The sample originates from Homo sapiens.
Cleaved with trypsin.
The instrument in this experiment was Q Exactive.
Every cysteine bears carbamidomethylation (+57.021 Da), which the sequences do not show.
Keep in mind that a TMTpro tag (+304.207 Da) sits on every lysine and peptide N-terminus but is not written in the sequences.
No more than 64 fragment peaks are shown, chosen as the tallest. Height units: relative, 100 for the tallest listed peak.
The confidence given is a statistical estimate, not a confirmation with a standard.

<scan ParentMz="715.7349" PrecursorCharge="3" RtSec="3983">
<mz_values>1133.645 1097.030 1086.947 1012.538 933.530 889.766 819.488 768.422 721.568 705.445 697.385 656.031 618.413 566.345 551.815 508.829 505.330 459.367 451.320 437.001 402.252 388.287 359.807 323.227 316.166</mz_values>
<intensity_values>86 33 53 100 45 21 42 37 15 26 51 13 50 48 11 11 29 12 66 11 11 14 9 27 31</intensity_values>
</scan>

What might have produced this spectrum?
1. TVLSNNLSPFAMDK - confident

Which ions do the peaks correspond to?
* 451.320 = y1+
* 566.345 = y2+
* 697.385 = y3+
* 768.422 = y4+
* 1012.538 = y6+
* 505.330 = b2+
* 618.413 = b3+
* 705.445 = b4+
* 819.488 = b5+
* 933.530 = b6+
* 1133.645 = b8+
* 316.166 = int. PFA